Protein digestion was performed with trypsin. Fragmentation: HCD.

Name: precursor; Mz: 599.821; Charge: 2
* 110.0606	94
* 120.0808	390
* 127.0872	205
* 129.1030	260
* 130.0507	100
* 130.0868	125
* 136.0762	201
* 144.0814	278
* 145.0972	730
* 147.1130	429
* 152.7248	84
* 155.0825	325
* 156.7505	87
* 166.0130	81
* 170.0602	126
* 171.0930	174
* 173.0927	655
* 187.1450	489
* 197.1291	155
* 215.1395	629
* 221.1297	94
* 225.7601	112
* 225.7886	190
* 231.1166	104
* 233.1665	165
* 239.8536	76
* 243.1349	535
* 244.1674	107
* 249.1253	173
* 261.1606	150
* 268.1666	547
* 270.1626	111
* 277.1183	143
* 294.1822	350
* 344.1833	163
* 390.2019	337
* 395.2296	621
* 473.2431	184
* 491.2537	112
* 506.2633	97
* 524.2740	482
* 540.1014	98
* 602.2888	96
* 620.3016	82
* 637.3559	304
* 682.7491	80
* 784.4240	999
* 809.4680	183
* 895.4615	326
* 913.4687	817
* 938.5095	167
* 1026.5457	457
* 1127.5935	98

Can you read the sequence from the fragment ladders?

Precursor m/z 599.821 at 2+ works out to 1197.627 Da neutral mass.

y-ion series, C-terminus onward, starting at 19.018 (water plus a proton):
y1 147.1130: +128.0952 = K
y2 294.1822: +147.0692 = F
y3 395.2296: +101.0474 = T
y4 524.2740: +129.0444 = E
y5 637.3559: +113.0819 = L/I
y6 784.4240: +147.0681 = F
y7 913.4687: +129.0447 = E
y8 1026.5457: +113.0770 = L/I
y9 1127.5935: +101.0478 = T
From the end of the y ladder to the whole peptide (MH+): 71.04 = A

So the match is ATLEFLETFK, and its mass works out to 1197.628 Da. These steps cannot tell L from I.

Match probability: 99%
Annotated peaks:
- imm. F, 120.0808
- y1-H2O, 129.1030
- y1-NH3, 130.0868
- a2, 145.0972
- y1, 147.1130
- b2-H2O, 155.0825
- b2, 173.0927
- int(TL-CO), 187.1450
- int(TL-H2O), 197.1291
- int(TL), 215.1395
- int(TF-CO), 221.1297
- int(FL-CO), 233.1665
- int(LE), 243.1349
- int(TF), 249.1253
- int(FL), 261.1606
- b3-H2O, 268.1666
- int(EF), 277.1183
- y2, 294.1822
- int(TLE), 344.1833
- int(LEF), 390.2019
- y3, 395.2296
- int(TLEF), 491.2537
- y4-H2O, 506.2633
- y4, 524.2740
- y5, 637.3559
- y6, 784.4240
- y7-H2O, 895.4615
- y7, 913.4687
- y8, 1026.5457
- y9, 1127.5935